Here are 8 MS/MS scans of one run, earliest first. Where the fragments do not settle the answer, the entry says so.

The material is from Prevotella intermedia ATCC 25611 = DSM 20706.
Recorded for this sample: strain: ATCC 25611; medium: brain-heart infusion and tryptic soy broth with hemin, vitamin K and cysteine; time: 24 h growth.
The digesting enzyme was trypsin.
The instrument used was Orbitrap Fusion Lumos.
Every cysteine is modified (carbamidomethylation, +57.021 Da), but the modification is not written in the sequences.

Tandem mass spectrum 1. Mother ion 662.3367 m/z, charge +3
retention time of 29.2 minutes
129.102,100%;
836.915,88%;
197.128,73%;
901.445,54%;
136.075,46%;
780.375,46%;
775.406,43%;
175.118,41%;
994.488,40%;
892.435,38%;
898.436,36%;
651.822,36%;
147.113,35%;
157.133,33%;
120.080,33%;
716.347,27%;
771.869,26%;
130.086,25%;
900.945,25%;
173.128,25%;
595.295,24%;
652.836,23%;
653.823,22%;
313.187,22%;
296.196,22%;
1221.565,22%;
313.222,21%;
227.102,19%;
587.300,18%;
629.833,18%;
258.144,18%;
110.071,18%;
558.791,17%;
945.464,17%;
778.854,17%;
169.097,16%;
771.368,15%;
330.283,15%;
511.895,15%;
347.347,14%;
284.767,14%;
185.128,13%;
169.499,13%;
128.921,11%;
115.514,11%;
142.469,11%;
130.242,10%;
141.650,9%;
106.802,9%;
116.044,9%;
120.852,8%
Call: ALQIQEEGTE[+14.0157]NRINEAR (prob. 0.40); else ALQIQEEGTENRINE[+14.0157]AR (prob. 0.40)
Fragment ions for the first candidate: 157.133: a2, 175.118: y1, 185.128: b2, 313.187: b3, 558.791: y9++, 587.300: y10++, 651.822: y11++, 716.347: y12++, 771.368: y13-H2O++, 771.869: y13-H2O++ isotope, 780.375: y13++, 836.915: y14++, 892.435: y15-NH3++, 900.945: y15++

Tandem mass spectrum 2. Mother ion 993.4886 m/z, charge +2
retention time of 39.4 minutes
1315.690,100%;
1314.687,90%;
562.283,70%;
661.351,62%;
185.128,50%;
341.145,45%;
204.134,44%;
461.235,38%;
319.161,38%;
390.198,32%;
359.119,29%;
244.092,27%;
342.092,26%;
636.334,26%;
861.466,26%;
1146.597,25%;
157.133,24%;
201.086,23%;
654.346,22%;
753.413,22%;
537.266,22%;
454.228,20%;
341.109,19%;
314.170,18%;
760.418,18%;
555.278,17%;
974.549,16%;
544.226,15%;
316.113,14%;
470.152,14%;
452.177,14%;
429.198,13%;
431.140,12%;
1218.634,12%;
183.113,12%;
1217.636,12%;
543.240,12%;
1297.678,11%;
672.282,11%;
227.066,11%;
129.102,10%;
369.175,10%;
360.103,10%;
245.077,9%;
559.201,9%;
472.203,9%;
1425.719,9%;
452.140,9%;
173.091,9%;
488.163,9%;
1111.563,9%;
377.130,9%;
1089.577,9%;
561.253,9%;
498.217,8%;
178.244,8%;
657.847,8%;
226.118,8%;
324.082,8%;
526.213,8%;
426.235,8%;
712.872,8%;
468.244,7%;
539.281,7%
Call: LAEN[+0.9840]DQPAGDLTVVTAADGK (prob. 0.95)
Intensity explained: 79%
Fragment ions: 129.102: y1-H2O, 157.133: a2, 173.091: TA internal, 185.128: b2, 201.086: AE internal, 204.134: y2, 226.118: QP internal, 227.066: EN[+0.9840]-H2O internal, 244.092: DQ internal, 245.077: EN[+0.9840] internal, 314.170: b3, 316.113: AEN[+0.9840] internal, 319.161: y3, 341.145: DQP internal, 342.092: EN[+0.9840]D-H2O internal, 359.119: N[+0.9840]DQ internal, 360.103: EN[+0.9840]D internal, 390.198: y4, 429.198: b4, 431.140: AEN[+0.9840]D internal, 454.228: PAGDL internal, 461.235: y5, 488.163: EN[+0.9840]DQ internal, 526.213: b5-H2O, 544.226: b5, 555.278: PAGDLT internal, 562.283: y6, 657.847: y14++, 661.351: y7, 672.282: b6, 712.872: y15-H2O++, 760.418: y8, 861.466: y9, 974.549: y10, 1089.577: y11, 1146.597: y12, 1217.636: y13, 1218.634: y13 isotope, 1314.687: y14, 1315.690: y14 isotope, 1425.719: y15-NH3

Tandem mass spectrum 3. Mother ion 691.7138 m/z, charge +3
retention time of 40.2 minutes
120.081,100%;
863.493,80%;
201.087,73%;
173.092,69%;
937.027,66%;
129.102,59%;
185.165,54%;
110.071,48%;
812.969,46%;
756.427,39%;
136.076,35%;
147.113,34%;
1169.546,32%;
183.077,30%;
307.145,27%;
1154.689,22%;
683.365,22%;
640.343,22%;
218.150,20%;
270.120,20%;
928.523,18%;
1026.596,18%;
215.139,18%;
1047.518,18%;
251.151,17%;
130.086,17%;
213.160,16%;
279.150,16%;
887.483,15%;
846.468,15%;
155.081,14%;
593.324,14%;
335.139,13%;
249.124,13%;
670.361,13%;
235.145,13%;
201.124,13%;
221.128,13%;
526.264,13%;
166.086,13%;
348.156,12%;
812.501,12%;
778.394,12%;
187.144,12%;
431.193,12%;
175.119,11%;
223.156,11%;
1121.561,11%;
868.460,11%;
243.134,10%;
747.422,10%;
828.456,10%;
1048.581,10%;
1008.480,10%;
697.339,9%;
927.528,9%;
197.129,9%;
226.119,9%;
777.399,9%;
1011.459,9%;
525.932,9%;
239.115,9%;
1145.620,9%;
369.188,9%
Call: [+42.0106]-SAFTLEEVKVDRPEVIAK (prob. 0.85)
Intensity explained: 62%
Fragment ions: 120.081: imm. F, 129.102: y1-H2O, 130.086: y1-NH3, 147.113: y1, 173.092: a2, 183.077: b2-H2O, 185.165: VI-CO internal, 187.144: TL-CO internal, 197.129: TL-H2O internal, 201.087: b2, 201.124: y2-NH3, 213.160: VI internal, 215.139: TL internal, 218.150: y2, 221.128: FT-CO internal, 243.134: LE internal, 249.124: FT internal, 348.156: b3, 369.188: DRP internal, 431.193: b4-H2O, 747.422: y13-H2O++, 756.427: y13++, 812.501: y7, 812.969: y14++, 863.493: y15++, 927.528: y8, 937.027: y16++, 1026.596: y9, 1154.689: y10

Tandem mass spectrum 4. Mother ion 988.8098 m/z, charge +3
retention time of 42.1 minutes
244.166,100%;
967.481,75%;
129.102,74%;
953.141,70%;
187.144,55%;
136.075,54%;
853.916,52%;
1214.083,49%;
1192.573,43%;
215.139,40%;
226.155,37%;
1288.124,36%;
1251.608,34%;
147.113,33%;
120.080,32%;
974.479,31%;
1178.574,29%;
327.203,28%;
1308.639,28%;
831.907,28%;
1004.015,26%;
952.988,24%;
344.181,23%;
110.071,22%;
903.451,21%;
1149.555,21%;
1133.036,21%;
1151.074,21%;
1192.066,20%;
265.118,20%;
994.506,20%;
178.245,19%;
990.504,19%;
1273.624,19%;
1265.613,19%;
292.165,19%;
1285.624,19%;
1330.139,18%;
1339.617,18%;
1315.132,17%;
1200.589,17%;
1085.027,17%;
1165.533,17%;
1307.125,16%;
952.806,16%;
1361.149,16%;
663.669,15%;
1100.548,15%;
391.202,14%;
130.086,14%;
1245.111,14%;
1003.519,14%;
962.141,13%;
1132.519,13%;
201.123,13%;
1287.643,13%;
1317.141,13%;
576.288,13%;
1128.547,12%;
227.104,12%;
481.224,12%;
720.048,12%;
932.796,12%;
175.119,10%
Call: unassigned

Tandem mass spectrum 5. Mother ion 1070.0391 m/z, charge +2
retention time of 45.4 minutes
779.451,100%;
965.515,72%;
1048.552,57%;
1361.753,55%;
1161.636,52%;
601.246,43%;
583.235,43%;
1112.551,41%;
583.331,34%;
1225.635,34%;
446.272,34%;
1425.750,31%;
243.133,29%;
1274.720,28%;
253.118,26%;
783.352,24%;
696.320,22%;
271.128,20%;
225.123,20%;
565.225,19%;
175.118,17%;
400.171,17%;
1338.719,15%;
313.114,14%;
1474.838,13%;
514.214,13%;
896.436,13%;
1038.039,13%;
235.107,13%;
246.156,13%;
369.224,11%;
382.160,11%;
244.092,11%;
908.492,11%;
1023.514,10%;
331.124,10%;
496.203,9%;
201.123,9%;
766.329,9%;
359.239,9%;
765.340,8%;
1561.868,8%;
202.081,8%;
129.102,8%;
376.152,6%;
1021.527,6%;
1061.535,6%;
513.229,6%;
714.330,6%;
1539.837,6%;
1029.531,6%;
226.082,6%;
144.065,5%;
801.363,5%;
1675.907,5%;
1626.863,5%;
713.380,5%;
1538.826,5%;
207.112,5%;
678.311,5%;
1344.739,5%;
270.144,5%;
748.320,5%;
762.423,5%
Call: [+27.9949]-EIENSLSLLM[+15.9949]GEPVHSIAR (prob. 0.85)
Intensity explained: 86%
Fragment ions: 175.118: y1, 201.123: SL internal, 202.081: NS internal, 226.082: EN-H2O internal, 243.133: a2, 244.092: EN internal, 246.156: y2, 253.118: b2-H2O, 271.128: b2, 313.114: ENS-H2O internal, 331.124: ENS internal, 359.239: y3, 382.160: b3-H2O, 400.171: b3, 446.272: y4, 496.203: b4-H2O, 514.214: b4, 583.235: b5-H2O, 583.331: y5, 601.246: b5, 696.320: b6-H2O, 713.380: y13++, 714.330: b6, 762.423: y7-NH3, 779.451: y7, 783.352: b7-H2O, 801.363: b7, 896.436: b8-H2O, 908.492: y8, 965.515: y9, 1038.039: precursor-CH4SO++, 1048.552: y10-CH4SO, 1061.535: precursor-NH3++, 1112.551: y10, 1161.636: y11-CH4SO, 1225.635: y11, 1274.720: y12-CH4SO, 1338.719: y12, 1361.753: y13-CH4SO, 1425.750: y13, 1474.838: y14-CH4SO, 1538.826: y14, 1539.837: y14 isotope, 1561.868: y15-CH4SO, 1675.907: y16-CH4SO

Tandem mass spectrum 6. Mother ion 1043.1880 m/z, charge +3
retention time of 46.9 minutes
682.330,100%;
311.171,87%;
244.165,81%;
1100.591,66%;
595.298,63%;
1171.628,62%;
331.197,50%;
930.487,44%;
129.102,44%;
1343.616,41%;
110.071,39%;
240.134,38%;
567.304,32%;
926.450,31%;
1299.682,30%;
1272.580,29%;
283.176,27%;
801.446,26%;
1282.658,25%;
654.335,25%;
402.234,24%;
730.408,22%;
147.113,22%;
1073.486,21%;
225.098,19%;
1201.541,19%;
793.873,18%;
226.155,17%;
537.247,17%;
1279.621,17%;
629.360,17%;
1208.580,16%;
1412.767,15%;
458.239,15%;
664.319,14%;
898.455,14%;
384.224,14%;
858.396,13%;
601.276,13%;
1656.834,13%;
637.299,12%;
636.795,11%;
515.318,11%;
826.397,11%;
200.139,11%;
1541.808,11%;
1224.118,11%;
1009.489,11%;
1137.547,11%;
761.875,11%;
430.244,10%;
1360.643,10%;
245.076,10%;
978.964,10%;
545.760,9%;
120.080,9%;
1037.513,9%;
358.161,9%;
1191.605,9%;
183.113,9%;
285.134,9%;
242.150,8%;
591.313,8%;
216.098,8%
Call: [+26.0157]-VGGAFHSPFM[+15.9949]QAAKDELQAGIEATNIASPK (prob. 0.90)
Intensity explained: 95%
Fragment ions: 110.071: imm. H, 120.080: imm. F, 129.102: y1-H2O, 147.113: y1, 183.113: b2, 200.139: AK internal, 216.098: TN internal, 225.098: HS internal, 226.155: y2-H2O, 240.134: b3, 242.150: LQ internal, 244.165: y2, 245.076: DE internal, 283.176: a4, 285.134: FH internal, 311.171: b4, 331.197: y3, 358.161: DEL internal, 384.224: y4-H2O, 402.234: y4, 430.244: a5, 458.239: b5, 515.318: y5, 537.247: b10++, 567.304: a6, 595.298: b6, 601.276: b11++, 629.360: y6, 636.795: b12++, 637.299: b12++ isotope, 654.335: a7, 664.319: b7-H2O, 682.330: b7, 730.408: y7, 793.873: b15++, 801.446: y8, 858.396: b16++, 898.455: a9, 926.450: b9, 930.487: y9, 978.964: b18++, 1009.489: b10-CH4SO, 1037.513: precursor-NH3+++, 1073.486: b10, 1100.591: y11, 1137.547: b11-CH4SO, 1171.628: y12, 1201.541: b11, 1208.580: b12-CH4SO, 1272.580: b12, 1279.621: b13-CH4SO, 1282.658: y13-NH3, 1299.682: y13, 1343.616: b13, 1412.767: y14, 1541.808: y15, 1656.834: y16

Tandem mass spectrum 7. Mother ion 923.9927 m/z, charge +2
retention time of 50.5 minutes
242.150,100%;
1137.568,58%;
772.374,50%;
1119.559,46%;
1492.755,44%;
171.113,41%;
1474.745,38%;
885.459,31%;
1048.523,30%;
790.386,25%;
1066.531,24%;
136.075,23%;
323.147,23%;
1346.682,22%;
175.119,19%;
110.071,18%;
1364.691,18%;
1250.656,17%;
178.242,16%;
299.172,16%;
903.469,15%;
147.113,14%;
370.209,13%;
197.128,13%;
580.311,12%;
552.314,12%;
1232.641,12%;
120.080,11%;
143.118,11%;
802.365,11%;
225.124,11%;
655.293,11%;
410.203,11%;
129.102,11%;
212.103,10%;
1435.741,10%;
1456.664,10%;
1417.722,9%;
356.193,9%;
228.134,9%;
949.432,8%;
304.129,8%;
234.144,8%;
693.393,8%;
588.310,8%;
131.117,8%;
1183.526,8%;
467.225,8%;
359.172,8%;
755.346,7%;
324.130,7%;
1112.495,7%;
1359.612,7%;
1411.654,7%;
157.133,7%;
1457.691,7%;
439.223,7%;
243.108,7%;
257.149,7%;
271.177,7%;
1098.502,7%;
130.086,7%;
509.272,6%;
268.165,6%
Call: GLAIGANIAYLW[+15.9949]GNLER (prob. 0.90)
Intensity explained: 68%
Fragment ions: 136.075: imm. Y, 143.118: a2, 171.113: b2, 175.119: y1, 228.134: NI internal, 242.150: b3, 243.108: GAN internal, 299.172: ANI internal, 356.193: IGAN internal, 370.209: ANIA internal, 580.311: b7-NH3, 588.310: y5, 693.393: b8-NH3, 772.374: y6-H2O, 790.386: y6, 885.459: y7-H2O, 903.469: y7, 1048.523: y8-H2O, 1066.531: y8, 1119.559: y9-H2O, 1137.568: y9, 1232.641: y10-H2O, 1250.656: y10, 1346.682: y11-H2O, 1364.691: y11, 1417.722: y12-H2O, 1435.741: y12, 1474.745: y13-H2O, 1492.755: y13

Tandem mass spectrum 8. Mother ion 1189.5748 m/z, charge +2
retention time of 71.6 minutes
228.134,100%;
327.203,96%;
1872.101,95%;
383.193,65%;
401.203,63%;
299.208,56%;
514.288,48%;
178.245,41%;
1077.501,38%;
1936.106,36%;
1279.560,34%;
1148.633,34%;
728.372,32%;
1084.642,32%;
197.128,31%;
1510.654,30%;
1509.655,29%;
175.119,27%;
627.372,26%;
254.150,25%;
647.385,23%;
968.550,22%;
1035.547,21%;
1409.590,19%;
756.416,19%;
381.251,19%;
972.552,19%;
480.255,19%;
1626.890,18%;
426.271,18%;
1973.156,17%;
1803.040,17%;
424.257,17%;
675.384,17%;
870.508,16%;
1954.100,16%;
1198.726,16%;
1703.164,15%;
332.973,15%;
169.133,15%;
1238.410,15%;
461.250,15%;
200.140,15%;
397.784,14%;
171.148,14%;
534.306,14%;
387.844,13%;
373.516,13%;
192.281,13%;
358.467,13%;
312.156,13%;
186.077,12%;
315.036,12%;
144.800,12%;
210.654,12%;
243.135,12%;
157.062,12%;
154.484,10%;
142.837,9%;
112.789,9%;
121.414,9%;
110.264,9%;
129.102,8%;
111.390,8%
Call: [+42.0106]-ISSAIIELTESDFSDFTGFTR (prob. 0.90)
Intensity explained: 29%
Fragment ions: 175.119: y1, 243.135: b2, 312.156: b3-H2O, 383.193: b4-H2O, 401.203: b4, 480.255: y4, 514.288: b5, 627.372: b6, 728.372: y6, 756.416: b7, 1077.501: y9, 1279.560: y11, 1509.655: y13, 1510.654: y13 isotope